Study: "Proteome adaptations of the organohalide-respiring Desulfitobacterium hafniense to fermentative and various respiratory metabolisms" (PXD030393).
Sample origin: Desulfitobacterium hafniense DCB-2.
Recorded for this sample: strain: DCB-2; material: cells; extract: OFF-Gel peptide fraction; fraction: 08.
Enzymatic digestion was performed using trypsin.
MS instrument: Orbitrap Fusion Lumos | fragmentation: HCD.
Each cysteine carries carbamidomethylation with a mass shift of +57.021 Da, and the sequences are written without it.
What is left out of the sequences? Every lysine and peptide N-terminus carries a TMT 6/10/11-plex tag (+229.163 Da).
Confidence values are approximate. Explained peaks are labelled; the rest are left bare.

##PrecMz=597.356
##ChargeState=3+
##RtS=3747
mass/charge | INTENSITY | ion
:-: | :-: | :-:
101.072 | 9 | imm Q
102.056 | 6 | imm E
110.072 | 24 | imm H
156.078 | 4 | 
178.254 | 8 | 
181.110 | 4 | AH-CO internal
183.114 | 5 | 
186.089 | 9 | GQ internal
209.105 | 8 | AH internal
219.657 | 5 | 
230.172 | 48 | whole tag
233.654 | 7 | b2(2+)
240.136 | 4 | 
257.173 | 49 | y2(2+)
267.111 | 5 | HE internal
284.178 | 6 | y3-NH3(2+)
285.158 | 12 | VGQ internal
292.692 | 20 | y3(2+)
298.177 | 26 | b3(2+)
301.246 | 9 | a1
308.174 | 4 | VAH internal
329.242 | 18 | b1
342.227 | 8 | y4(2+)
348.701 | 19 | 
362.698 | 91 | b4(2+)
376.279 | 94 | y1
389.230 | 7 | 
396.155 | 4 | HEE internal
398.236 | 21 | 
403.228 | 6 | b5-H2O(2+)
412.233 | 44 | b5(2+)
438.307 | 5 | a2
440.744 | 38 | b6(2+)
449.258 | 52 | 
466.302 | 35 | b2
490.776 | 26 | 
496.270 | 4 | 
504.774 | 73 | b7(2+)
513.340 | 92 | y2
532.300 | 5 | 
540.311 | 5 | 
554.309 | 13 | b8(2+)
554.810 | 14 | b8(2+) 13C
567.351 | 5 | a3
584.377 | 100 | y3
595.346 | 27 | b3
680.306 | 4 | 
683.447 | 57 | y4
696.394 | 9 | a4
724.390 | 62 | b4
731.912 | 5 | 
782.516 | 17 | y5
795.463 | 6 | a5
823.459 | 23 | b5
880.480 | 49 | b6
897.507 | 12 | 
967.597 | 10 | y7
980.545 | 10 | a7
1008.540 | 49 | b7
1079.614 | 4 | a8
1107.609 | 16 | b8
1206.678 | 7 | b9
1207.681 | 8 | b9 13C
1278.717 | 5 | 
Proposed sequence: VHEEVGQVVAHK
Conf.: firm, 99%
Monoisotopic mass: 1789.0252 Da
Bond coverage: 11 of 11
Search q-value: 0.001
Protein: Ketose-bisphosphate aldolase (Dhaf_2625, B8FVE2)
Protein positions: 260-271
Organism: Desulfitobacterium hafniense